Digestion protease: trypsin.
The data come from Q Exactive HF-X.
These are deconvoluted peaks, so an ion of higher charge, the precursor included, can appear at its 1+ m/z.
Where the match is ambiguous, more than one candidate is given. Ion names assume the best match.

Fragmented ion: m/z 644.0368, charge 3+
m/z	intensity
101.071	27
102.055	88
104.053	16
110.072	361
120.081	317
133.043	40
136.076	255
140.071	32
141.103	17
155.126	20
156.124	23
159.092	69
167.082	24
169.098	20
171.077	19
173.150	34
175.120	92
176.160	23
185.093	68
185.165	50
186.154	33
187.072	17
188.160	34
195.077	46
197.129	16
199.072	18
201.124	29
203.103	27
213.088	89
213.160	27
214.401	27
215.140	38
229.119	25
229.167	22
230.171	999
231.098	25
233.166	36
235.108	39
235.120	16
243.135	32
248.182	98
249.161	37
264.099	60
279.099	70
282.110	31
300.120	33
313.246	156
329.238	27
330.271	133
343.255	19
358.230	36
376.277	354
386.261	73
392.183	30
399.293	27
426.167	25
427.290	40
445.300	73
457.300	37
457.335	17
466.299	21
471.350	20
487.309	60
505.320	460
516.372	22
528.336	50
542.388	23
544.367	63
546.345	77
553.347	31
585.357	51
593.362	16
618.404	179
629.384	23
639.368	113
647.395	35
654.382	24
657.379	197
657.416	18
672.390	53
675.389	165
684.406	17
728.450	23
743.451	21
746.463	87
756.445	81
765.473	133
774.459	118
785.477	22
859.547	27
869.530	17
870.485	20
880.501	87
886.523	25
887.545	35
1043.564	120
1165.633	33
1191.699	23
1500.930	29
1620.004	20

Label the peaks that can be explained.
230.171 [intact tag], 505.320 [y2], 376.277 [y1], 120.081 [immonium F], 136.076 [immonium Y], 657.379 [b4-18], 618.404 [y3], 675.389 [b4], 765.473 [y4], 1043.564 [y6], 774.459 [b5], 213.088 [b2-18], 102.055 [a1], 880.501 [y5], 746.463 [a5], 756.445 [b5-18], 546.345 [int TSK(tmt)], 544.367 [int SK(tmt)V], 487.309 [y2-18], 528.336 [int TSK(tmt)-18], 887.545 [b6], 647.395 [a4], 300.120 [b3-18], 1165.633 [b8], 392.183 [int IYD], 203.103 [a2], 859.547 [a6], 231.098 [b2], 426.167 [int YDF], 869.530 [b6-18]

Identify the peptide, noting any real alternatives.
ETSK(tmt)VIYDFIEK(tmt)
P(correct): 99%

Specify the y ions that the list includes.
y1, y2, y3, y4, y5 and y6.

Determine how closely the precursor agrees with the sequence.
theoretical_mz=644.0361; error=+1.1 ppm.

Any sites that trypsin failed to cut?
1, namely after K4.